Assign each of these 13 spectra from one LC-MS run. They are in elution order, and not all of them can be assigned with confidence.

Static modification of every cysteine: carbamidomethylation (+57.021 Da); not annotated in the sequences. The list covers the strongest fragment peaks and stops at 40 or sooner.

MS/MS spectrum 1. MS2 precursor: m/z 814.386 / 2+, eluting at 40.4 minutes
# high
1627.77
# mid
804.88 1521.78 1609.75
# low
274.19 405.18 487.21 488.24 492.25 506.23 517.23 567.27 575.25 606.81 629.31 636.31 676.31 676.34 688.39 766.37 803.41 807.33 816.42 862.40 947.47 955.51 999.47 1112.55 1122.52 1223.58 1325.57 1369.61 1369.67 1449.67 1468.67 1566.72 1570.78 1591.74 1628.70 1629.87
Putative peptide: EESAVIHGEMVGDVR (highly likely, 90%)
Monoisotopic mass: 1626.7672 Da
Bond coverage: 5 of 14
Neutral mass: 1626.757 Da
Fragment matches: 274.19 -> y2+ | 629.31 -> b6+ | 676.34 -> y6+ | 766.37 -> b7+ | 862.40 -> y8+ | 999.47 -> y9+ | 1112.55 -> y10+ | 1627.77 -> p+

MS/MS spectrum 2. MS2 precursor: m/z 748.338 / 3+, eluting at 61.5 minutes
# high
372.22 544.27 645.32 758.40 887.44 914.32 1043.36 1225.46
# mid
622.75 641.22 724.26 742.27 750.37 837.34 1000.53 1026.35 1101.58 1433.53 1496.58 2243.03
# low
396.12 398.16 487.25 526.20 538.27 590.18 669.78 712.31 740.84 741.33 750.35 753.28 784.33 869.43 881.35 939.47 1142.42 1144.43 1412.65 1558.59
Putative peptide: M(+15.99)NTYDTGDEVTLEITGDPGAK (almost certain, 99%)
Monoisotopic mass: 2241.9947 Da
Bond coverage: 13 of 20
Neutral mass: 2241.992 Da
Fragment matches: 372.22 -> y4+ | 487.25 -> y5+ | 526.20 -> b4+ | 544.27 -> y6+ | 641.22 -> b5+ | 645.32 -> y7+ | 724.26 -> b6-H2O+ | 742.27 -> b6+ | 758.40 -> y8+ | 869.43 -> y9-H2O+ | 887.44 -> y9+ | 914.32 -> b8+ | 1000.53 -> y10+ | 1043.36 -> b9+ | 1101.58 -> y11+ | 1142.42 -> b10+ | 1225.46 -> b11-H2O+

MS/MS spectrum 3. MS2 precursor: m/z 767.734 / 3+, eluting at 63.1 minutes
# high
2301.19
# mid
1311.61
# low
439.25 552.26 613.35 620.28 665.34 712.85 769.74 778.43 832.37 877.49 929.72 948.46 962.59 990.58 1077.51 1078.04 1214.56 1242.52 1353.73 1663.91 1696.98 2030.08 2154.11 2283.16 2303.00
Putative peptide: RTYMLLVLPHEGASLQDTEK (almost certain, 99%)
Monoisotopic mass: 2300.1835 Da
Bond coverage: 10 of 19
Neutral mass: 2300.180 Da
Fragment matches: 439.25 -> b7++ | 552.26 -> b4+ | 620.28 -> y5+ | 665.34 -> b5+ | 712.85 -> y13++ | 778.43 -> b6+ | 877.49 -> b7+ | 948.46 -> y9+ | 962.59 -> a8+ | 990.58 -> b8+ | 1077.51 -> y10+ | 1078.04 -> b19++ | 1214.56 -> y11+ | 1311.61 -> y12+ | 1353.73 -> b11+ | 1663.91 -> b15-H2O+ | 2301.19 -> p+

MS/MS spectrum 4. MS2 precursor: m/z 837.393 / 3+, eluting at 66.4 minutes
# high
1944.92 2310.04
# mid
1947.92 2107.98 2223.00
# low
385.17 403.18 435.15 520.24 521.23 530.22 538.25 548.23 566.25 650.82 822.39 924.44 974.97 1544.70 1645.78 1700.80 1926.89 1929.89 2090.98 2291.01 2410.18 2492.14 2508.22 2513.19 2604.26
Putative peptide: SLSDYPFGVEDEQECLNVRPR (highly likely, 90%)
Monoisotopic mass: 2509.1544 Da
Bond coverage: 9 of 20
From protein: Alpha-2-macroglobulin-like (LOC109108327, A0A8C1N7A8)
Neutral mass: 2509.157 Da
Fragment matches: 385.17 -> b4-H2O+ | 403.18 -> b4+ | 538.25 -> a5+ | 548.23 -> b5-H2O+ | 566.25 -> b5+ | 650.82 -> y10++ | 822.39 -> y13++ | 924.44 -> y15++ | 1544.70 -> y12+ | 1700.80 -> y14+ | 1926.89 -> y16-H2O+ | 1944.92 -> y16+ | 2107.98 -> y17+ | 2223.00 -> y18+ | 2310.04 -> y19+

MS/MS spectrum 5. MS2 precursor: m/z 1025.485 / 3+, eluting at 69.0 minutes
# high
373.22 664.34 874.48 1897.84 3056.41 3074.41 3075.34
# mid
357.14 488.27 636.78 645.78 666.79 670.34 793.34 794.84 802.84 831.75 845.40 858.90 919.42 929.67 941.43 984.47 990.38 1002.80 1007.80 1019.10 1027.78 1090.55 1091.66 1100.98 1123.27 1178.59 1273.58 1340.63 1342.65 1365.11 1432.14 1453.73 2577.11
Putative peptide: EYSEHQLTSDVASSSLYSDTPLYQPTR (highly likely, 90%)
Monoisotopic mass: 3073.4153 Da
Bond coverage: 8 of 26
From protein: Adhesive plaque matrix protein-like (A0A8C1YJB0)
Neutral mass: 3073.433 Da
Fragment matches: 373.22 -> y3+ | 488.27 -> y8++ | 664.34 -> y5+ | 802.84 -> b15-NH3++ | 874.48 -> y7+ | 1090.55 -> y9+ | 1100.98 -> b20++ | 1340.63 -> y11+ | 1453.73 -> y12+ | 1897.84 -> b17+ | 3074.41 -> p+

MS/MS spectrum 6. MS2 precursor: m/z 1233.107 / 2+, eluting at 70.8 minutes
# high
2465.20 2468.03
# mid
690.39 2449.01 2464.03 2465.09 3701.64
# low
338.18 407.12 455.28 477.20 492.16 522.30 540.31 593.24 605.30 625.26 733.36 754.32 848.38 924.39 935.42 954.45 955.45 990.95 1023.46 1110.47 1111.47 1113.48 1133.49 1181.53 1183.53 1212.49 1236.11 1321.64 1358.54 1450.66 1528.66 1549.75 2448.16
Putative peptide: ELIVSQM(+15.99)VDITNCQQPAALYR (highly likely, 90%)
Monoisotopic mass: 2464.2090 Da
Bond coverage: 6 of 20
Neutral mass: 2464.199 Da
Fragment matches: 338.18 -> y2+ | 455.28 -> b4+ | 522.30 -> y4+ | 690.39 -> y6+ | 1321.64 -> y11+ | 1549.75 -> y13+ | 2465.20 -> p+

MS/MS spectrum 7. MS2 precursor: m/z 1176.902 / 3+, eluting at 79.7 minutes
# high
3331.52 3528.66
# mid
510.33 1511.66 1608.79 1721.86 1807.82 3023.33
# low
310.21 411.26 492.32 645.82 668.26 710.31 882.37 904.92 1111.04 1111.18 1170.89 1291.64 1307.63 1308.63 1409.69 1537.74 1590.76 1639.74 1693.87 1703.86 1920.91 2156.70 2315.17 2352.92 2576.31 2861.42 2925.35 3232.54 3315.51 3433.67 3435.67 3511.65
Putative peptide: NHLESEPISTTVTQAIPAPTNLNFADVGSDSM(+15.99)R (highly likely, 90%)
Monoisotopic mass: 3527.6838 Da
Bond coverage: 11 of 32
Neutral mass: 3527.684 Da
Fragment matches: 645.82 -> b12-H2O++ | 668.26 -> y6+ | 710.31 -> b6+ | 882.37 -> y8+ | 1111.04 -> y21++ | 1170.89 -> p-H2O+++ | 1308.63 -> b12+ | 1409.69 -> b13+ | 1537.74 -> b14+ | 1590.76 -> b15-H2O+ | 1608.79 -> b15+ | 1639.74 -> y15+ | 1693.87 -> a16+ | 1703.86 -> b16-H2O+ | 1721.86 -> b16+ | 1807.82 -> y17+ | 1920.91 -> y18+ | 2315.17 -> b22+ | 2576.31 -> b24+ | 2861.42 -> b27+ | 3528.66 -> p+

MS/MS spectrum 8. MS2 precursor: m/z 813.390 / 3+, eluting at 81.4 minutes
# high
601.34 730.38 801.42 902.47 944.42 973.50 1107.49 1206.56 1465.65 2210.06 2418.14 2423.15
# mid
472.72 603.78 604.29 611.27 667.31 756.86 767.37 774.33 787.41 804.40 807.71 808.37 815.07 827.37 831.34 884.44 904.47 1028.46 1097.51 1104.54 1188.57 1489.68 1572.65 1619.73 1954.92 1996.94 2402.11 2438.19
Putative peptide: DIHNMYGLYVQMATAEGQIQR (almost certain, 99%)
Monoisotopic mass: 2437.1518 Da
Bond coverage: 13 of 20
Neutral mass: 2437.148 Da
Fragment matches: 472.72 -> b8++ | 601.34 -> y5+ | 603.78 -> b10++ | 604.29 -> b10++ 13C | 611.27 -> b5+ | 730.38 -> y6+ | 774.33 -> b6+ | 801.42 -> y7+ | 804.40 -> y14++ | 807.71 -> p-NH3+++ | 831.34 -> b7+ | 884.44 -> y8-H2O+ | 902.47 -> y8+ | 944.42 -> b8+ | 973.50 -> y9+ | 1028.46 -> y18-NH3++ | 1104.54 -> y10+ | 1107.49 -> b9+ | 1206.56 -> b10+ | 1465.65 -> b12+ | 1619.73 -> b14-H2O+ | 2210.06 -> y19+

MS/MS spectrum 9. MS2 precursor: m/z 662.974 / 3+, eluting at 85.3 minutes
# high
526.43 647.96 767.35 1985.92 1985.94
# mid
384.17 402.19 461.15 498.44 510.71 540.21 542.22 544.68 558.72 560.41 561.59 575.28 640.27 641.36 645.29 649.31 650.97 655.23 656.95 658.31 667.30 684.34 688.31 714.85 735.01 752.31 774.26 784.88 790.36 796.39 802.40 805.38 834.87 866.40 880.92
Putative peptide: ADFKVDENTTVQVDM(+15.99)MK (about even, 50%); ADFKVDENTTVQVDMM(+15.99)K (about even, 40%)
Neutral mass: 1985.900 Da
Fragment matches for the first candidate: 384.17 -> y6++ | 540.21 -> y4+ | 575.28 -> y5-CH4SO+ | 658.31 -> b6-H2O+ | 767.35 -> y6+ | 805.38 -> b7+ | 866.40 -> y7+

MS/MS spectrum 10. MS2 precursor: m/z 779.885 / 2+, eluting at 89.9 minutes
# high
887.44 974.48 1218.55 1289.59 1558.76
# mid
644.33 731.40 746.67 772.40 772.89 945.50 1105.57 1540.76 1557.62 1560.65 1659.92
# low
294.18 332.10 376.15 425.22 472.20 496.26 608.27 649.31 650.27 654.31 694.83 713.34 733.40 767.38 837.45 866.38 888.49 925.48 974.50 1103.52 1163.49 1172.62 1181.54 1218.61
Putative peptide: IGVADESPFFAMFK (almost certain, 99%)
Monoisotopic mass: 1557.7538 Da
Bond coverage: 9 of 13
Neutral mass: 1557.755 Da
Fragment matches: 294.18 -> y2+ | 425.22 -> y3+ | 496.26 -> y4+ | 654.31 -> b7-H2O+ | 694.83 -> y12++ | 887.44 -> y7+ | 974.48 -> y8+ | 1103.52 -> y9+ | 1218.55 -> y10+ | 1289.59 -> y11+ | 1558.76 -> p+

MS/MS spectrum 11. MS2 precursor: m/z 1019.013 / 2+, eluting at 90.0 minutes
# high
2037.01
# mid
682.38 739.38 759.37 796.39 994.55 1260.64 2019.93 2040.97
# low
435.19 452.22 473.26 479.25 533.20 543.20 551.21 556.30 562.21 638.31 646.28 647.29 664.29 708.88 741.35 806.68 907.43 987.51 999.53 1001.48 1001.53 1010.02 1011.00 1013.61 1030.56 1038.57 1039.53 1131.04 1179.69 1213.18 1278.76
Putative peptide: ISSM(+15.99)QTIFLGFGPSFNFK (highly likely, 90%)
Monoisotopic mass: 2036.0077 Da
Bond coverage: 5 of 17
Neutral mass: 2036.011 Da
Fragment matches: 435.19 -> b4+ | 646.28 -> b6-H2O+ | 664.29 -> b6+ | 739.38 -> y6+ | 759.37 -> b7-H2O+ | 796.39 -> y7+ | 907.43 -> b8-NH3+ | 1030.56 -> b10-CH4SO+ | 1260.64 -> y11+ | 2037.01 -> p+

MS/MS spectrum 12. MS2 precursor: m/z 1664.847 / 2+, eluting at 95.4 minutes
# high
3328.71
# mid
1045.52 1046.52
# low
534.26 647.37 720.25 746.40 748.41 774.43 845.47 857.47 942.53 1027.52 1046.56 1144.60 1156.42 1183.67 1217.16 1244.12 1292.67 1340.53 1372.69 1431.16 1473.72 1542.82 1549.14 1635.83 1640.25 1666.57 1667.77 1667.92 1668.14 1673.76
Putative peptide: VIVAEYAVPIQDCTNIAVDIVPPSLEDM(+15.99)LK (highly likely, 90%)
Monoisotopic mass: 3327.6982 Da
Bond coverage: 9 of 29
Neutral mass: 3327.679 Da
Fragment matches: 746.40 -> b7+ | 845.47 -> b8+ | 942.53 -> b9+ | 1027.52 -> y9-H2O+ | 1045.52 -> y9+ | 1046.52 -> y9+ 13C | 1144.60 -> y10+ | 1183.67 -> b11+ | 1372.69 -> y12+ | 1473.72 -> y26++ | 1542.82 -> y14+ | 3328.71 -> p+

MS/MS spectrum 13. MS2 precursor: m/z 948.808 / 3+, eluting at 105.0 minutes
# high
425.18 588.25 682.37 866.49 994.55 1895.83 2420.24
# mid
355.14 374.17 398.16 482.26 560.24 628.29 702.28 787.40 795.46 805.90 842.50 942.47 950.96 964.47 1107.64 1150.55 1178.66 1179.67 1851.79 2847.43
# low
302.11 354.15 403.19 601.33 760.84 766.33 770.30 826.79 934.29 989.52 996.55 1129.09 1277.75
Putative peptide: (-17.03)-QQNAYGGFSSTQDTVVALQALSLYATK (highly likely, 90%)
Monoisotopic mass: 2843.3978 Da
Bond coverage: 11 of 26
Neutral mass: 2843.402 Da
Fragment matches: 425.18 -> b4+ | 482.26 -> y4+ | 560.24 -> a5+ | 588.25 -> b5+ | 682.37 -> y6+ | 702.28 -> b7+ | 795.46 -> y7+ | 866.49 -> y8+ | 989.52 -> y19-H2O++ | 994.55 -> y9+ | 1107.64 -> y10+ | 1129.09 -> y22++ | 1178.66 -> y11+ | 1277.75 -> y12+ | 2420.24 -> y23+

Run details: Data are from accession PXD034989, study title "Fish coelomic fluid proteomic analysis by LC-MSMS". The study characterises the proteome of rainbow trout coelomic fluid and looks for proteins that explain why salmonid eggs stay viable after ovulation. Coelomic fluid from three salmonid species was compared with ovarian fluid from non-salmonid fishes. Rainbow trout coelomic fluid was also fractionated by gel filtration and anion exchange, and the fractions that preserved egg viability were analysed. The protease here was trypsin. Spectra were acquired on timsTOF Pro.